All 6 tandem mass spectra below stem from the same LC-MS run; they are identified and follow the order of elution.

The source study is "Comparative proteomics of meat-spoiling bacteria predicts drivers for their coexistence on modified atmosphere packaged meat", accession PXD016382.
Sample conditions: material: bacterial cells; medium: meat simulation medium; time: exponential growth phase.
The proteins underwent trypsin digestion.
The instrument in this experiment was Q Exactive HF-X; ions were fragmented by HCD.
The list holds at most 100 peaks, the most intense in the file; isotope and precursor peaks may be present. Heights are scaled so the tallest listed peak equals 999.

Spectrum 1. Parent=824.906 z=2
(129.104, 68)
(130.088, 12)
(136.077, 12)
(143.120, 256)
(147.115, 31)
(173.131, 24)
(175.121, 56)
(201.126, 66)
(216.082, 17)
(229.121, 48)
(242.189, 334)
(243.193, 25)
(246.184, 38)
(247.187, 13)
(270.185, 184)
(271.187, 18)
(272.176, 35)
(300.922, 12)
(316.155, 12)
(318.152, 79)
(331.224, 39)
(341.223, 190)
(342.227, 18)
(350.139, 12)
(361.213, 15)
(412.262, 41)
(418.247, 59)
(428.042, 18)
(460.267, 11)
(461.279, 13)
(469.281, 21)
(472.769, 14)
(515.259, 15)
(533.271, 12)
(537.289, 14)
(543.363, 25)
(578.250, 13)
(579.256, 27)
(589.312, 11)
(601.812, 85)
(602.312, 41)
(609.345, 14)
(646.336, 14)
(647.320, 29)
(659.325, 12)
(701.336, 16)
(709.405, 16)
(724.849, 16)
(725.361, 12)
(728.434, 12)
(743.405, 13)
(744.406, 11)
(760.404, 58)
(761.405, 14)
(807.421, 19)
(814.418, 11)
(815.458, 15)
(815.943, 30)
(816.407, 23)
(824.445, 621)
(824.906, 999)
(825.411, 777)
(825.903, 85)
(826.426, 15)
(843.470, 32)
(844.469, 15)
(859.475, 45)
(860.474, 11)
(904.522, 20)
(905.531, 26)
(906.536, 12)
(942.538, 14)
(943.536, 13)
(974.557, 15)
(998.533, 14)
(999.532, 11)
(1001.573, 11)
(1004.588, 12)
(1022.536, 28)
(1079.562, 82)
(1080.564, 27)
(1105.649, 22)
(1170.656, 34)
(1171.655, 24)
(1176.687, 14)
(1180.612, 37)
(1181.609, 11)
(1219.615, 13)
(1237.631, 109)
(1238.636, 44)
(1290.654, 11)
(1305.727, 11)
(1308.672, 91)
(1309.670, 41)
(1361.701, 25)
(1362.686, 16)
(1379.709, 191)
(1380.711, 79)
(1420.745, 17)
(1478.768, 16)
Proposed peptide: SLMDEELLEEERR - fairly confident, 90%
Elemental formula: C67H113N19O27S
Precursor neutral mass: 1647.797 Da
Peak assignments:
173.131	a2
175.121	y1
201.126	b2
331.224	y2
460.267	y3
472.769	y7++
537.289	y8++
589.312	y4
601.812	y9++
602.312	y9++ 13C
659.325	y10++
701.336	y5-NH3
724.849	y11++
814.418	y6-NH3
824.906	prec++
825.411	prec++ 13C

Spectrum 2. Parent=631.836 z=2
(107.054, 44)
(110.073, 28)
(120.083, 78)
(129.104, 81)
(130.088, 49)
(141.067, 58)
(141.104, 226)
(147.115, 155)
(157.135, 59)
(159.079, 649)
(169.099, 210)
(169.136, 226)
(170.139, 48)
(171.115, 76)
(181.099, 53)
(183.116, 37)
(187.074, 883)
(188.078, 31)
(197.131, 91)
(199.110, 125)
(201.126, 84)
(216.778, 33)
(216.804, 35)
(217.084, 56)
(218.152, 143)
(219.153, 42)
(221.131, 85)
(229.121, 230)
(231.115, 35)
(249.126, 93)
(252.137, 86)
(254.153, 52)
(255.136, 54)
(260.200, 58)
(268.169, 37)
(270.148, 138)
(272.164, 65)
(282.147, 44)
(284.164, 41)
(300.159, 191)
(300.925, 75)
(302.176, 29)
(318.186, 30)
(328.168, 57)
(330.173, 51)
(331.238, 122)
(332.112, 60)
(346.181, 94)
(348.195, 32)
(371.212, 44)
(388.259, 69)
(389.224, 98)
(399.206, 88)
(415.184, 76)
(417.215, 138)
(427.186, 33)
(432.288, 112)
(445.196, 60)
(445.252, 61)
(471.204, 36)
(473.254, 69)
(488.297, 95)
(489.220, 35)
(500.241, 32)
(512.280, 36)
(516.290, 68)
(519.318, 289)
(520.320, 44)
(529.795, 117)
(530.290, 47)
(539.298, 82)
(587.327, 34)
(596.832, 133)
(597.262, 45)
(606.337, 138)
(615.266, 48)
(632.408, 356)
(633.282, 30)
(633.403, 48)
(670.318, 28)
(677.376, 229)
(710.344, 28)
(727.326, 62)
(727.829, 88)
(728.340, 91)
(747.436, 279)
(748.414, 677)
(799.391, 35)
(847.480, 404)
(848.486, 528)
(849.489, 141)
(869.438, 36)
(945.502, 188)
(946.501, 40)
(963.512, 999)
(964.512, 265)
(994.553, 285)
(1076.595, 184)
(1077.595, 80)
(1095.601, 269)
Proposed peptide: DALDTDISTLAK - confident, 99%
Elemental formula: C53H91N13O22
Precursor neutral mass: 1261.657 Da
Peak assignments:
129.104	y1-H2O
130.088	y1-NH3
147.115	y1
159.079	a2
187.074	b2
188.078	b2 13C
201.126	y2-NH3
217.084	internal DT
218.152	y2
229.121	internal LD
272.164	a3
282.147	b3-H2O
284.164	internal IST-H2O
300.159	b3
302.176	internal IST
331.238	y3
332.112	internal DTD
415.184	b4
432.288	y4
445.196	internal LDTD
473.254	y9-H2O++
519.318	y5
520.320	y5 13C
529.795	y10-H2O++
530.290	y10-NH3++
747.436	y7
848.486	y8
849.489	y8 13C
945.502	y9-H2O
946.501	y9-H2O 13C
963.512	y9
964.512	y9 13C
1076.595	y10
1077.595	y10 13C
Likely co-fragmented peptide: APTFVAASMGAIK (2+, m/z 632.35): b2 169.099, y2 260.200, b3 270.148, y4 388.259, b4 417.215, b5 516.290, b6 587.327, y6 606.337, y7 677.376, y8 748.414, y9 847.480, y10 994.553, y11 1095.601

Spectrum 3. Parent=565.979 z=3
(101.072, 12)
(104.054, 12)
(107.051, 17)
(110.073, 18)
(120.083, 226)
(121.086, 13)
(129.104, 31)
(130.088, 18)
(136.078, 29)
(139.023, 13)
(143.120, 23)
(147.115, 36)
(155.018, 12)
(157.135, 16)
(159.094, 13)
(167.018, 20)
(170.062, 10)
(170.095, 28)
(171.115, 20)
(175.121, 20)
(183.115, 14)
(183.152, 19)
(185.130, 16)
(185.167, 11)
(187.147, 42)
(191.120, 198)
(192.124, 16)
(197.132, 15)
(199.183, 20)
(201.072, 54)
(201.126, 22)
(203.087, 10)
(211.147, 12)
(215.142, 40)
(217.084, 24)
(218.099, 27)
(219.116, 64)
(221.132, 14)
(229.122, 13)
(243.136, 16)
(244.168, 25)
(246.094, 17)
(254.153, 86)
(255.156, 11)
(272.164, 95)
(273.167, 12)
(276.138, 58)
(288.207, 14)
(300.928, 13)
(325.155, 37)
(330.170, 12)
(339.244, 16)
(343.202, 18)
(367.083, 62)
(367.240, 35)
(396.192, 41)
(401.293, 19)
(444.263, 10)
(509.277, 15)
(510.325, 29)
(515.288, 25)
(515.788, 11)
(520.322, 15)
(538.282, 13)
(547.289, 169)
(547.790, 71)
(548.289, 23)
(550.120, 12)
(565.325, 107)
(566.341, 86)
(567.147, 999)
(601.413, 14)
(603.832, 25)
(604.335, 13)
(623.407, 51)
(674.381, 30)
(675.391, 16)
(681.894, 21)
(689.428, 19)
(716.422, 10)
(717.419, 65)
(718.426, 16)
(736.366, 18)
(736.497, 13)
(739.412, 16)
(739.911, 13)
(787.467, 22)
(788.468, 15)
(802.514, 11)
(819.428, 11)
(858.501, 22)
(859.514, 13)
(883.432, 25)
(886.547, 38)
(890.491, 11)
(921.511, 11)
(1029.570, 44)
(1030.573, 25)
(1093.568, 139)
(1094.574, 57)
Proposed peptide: AFGLTIPLM[Oxidation]TDSTGKK - fairly confident, 90%
Elemental formula: C75H126N18O24S
Precursor neutral mass: 1694.915 Da
Peak assignments:
104.054	immonium M
120.083	immonium F
121.086	immonium F 13C
129.104	y1-H2O
130.088	y1-NH3
147.115	y1
191.120	a2
192.124	a2 13C
219.116	b2
254.153	internal GLT-H2O
255.156	internal GLT-H2O 13C
272.164	internal GLT
273.167	internal GLT 13C
276.138	b3
515.288	y10-CH4SO++
515.788	y10-CH4SO++ 13C
538.282	y10-H2O++
547.289	y10++
547.790	y10++ 13C
548.289	y10++ 13C2
603.832	y11++
604.335	y11++ 13C
739.412	y14++
739.911	y14++ 13C
819.428	y8-CH4SO
883.432	y8
1029.570	y10-CH4SO
1030.573	y10-CH4SO 13C
1093.568	y10
1094.574	y10 13C

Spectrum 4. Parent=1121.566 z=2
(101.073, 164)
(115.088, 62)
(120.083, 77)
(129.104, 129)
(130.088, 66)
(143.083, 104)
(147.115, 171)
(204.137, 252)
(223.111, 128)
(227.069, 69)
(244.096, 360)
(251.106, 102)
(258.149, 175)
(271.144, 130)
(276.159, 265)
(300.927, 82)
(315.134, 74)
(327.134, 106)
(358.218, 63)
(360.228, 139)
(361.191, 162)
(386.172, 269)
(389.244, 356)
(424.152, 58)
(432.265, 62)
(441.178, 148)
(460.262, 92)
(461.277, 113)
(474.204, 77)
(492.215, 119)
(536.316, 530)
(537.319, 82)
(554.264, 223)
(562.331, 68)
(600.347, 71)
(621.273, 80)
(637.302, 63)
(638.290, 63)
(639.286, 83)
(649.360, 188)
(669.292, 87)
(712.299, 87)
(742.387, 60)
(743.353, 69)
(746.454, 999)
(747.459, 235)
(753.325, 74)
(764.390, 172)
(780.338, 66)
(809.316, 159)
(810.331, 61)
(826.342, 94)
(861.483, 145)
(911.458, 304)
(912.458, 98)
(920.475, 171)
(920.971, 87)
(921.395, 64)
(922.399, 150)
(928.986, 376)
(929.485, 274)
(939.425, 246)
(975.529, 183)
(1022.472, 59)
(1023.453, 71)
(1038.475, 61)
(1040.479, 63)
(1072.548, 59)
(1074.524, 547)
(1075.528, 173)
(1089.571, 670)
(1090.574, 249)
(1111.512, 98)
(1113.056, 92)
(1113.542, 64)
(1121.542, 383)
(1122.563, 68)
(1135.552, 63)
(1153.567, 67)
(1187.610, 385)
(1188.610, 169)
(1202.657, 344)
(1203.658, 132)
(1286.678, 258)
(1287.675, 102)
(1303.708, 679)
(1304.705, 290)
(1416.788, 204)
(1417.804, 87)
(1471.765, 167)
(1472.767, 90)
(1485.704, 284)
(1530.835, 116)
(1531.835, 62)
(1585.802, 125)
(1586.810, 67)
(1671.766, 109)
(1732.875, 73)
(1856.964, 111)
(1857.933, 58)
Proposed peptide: AAQDPDNNLTINNDPIFLEK - confident, 99%
Elemental formula: C97H152N26O35
Precursor neutral mass: 2241.117 Da
Peak assignments:
101.073	immonium Q
115.088	a2
120.083	immonium F
129.104	y1-H2O
130.088	y1-NH3
143.083	b2
147.115	y1
244.096	internal QD
258.149	y2-H2O
271.144	b3
276.159	y2
315.134	internal AQD
327.134	internal PDN
358.218	internal PIF
386.172	b4
389.244	y3
441.178	internal PDNN
536.316	y4
537.319	y4 13C
554.264	internal PDNNL
600.347	internal PIFLE
712.299	b7
746.454	y6
747.459	y6 13C
809.316	b8-NH3
826.342	b8
861.483	y7
920.475	y16-NH3++
920.971	y16-NH3++ 13C
922.399	b9-NH3
928.986	y16++
929.485	y16++ 13C
939.425	b9
975.529	y8
1022.472	b10-H2O
1023.453	b10-NH3
1040.479	b10
1072.548	y9-NH3
1089.571	y9
1090.574	y9 13C
1113.056	prec-NH3++
1135.552	b11-H2O
1153.567	b11
1202.657	y10
1203.658	y10 13C
1286.678	y11-NH3
1287.675	y11-NH3 13C
1303.708	y11
1304.705	y11 13C
1416.788	y12
1530.835	y13
1531.835	y13 13C
1856.964	y16
Likely co-fragmented peptide: SYTGTFNGQVIYFDSTTGVGK (2+, m/z 1121.55): y2 204.137, b2 251.106, y4 360.228, y5 461.277, y7 649.360, y8 764.390, y9 911.458, y10 1074.524, y11 1187.610, y14 1471.765, y15 1585.802, y16 1732.875

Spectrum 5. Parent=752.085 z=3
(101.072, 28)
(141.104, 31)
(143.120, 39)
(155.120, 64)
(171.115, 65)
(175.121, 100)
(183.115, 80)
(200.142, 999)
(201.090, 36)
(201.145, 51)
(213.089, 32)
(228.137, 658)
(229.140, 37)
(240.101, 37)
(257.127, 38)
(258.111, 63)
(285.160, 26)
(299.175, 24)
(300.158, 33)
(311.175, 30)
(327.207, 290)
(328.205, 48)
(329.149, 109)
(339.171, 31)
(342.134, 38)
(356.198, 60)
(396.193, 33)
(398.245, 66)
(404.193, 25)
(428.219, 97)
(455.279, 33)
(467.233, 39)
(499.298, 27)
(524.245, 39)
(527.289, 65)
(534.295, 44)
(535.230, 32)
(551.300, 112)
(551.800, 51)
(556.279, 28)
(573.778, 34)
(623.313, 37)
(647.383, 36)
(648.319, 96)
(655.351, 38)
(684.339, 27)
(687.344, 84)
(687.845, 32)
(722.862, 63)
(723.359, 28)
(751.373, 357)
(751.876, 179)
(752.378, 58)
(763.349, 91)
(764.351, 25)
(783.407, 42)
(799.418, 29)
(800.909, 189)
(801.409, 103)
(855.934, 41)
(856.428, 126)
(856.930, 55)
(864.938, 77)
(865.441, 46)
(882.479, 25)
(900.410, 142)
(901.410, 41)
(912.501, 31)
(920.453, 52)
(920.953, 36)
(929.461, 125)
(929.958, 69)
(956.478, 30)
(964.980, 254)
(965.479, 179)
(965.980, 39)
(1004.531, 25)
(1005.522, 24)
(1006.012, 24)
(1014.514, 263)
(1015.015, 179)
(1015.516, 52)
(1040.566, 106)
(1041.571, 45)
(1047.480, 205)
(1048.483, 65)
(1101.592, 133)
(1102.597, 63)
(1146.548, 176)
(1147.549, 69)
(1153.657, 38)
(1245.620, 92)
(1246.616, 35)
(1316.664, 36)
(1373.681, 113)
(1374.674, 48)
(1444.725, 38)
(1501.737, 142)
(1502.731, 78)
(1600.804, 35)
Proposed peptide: SYGIHVAALAGLPDELITNATK - fairly confident, 90%
Elemental formula: C101H164N26O32
Precursor neutral mass: 2253.233 Da
Peak assignments:
534.295	y5
551.300	y10++
551.800	y10++ 13C
647.383	y6
799.418	b8
912.501	b9
1004.531	y9
1040.566	b11
1041.571	b11 13C
1101.592	y10
1102.597	y10 13C
1153.657	b12
Likely co-fragmented peptide: NIVAEQVGAGAVVFHDLMNDR (3+, m/z 752.39): y1 175.121, b2 228.137, b3 327.207, b4 398.245, y3 404.193, b5 527.289, y5 648.319, b6 655.351, y6 763.349, b9 882.479, y7 900.410, y8 1047.480, y9 1146.548, y10 1245.620, y11 1316.664, y12 1373.681, y13 1444.725, y14 1501.737, y15 1600.804

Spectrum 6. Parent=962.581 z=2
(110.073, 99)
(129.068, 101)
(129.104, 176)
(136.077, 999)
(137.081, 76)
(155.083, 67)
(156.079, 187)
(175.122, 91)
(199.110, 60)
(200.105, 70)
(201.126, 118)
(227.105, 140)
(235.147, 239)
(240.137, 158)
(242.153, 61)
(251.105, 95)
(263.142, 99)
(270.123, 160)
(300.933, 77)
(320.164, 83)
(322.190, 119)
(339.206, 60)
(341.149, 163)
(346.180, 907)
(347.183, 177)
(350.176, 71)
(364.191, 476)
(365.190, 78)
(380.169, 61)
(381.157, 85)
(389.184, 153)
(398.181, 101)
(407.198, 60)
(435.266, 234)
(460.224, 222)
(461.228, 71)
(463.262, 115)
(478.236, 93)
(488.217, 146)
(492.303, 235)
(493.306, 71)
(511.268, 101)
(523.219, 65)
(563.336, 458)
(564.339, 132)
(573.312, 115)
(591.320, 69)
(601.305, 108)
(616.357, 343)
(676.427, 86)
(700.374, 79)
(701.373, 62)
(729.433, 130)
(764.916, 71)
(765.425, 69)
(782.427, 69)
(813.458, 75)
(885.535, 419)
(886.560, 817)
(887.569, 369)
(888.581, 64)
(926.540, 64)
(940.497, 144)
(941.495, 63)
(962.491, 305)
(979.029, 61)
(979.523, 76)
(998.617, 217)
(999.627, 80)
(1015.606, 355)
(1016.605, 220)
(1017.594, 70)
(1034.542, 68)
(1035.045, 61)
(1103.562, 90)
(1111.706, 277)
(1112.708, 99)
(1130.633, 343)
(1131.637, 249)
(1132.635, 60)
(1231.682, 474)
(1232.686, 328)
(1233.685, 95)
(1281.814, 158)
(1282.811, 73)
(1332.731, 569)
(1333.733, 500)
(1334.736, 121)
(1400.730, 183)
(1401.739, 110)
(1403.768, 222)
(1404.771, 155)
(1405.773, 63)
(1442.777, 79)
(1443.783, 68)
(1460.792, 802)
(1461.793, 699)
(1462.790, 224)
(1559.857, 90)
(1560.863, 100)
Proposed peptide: VLSGSAQGILIGVLPAAVMK - fairly confident, 90%
Elemental formula: C87H154N22O24S
Precursor neutral mass: 1923.147 Da
Peak assignments:
129.104	y1-H2O
339.206	b4-H2O
616.357	y6
700.374	b8
701.373	b8 13C
813.458	b9
885.535	y9
926.540	b10
998.617	y10
999.627	y10 13C
1111.706	y11
1112.708	y11 13C
1281.814	y13
1282.811	y13 13C
Likely co-fragmented peptide: LSYVGATTDEPLIAGLFR (2+, m/z 962.02): y1 175.122, b2 201.126, y2 322.190, b3 364.191, b4 463.262, y4 492.303, y5 563.336, b6 591.320, y6 676.427, y8 886.560, y9 1015.606, y10 1130.633, y11 1231.682, y12 1332.731, y13 1403.768, y14 1460.792, y15 1559.857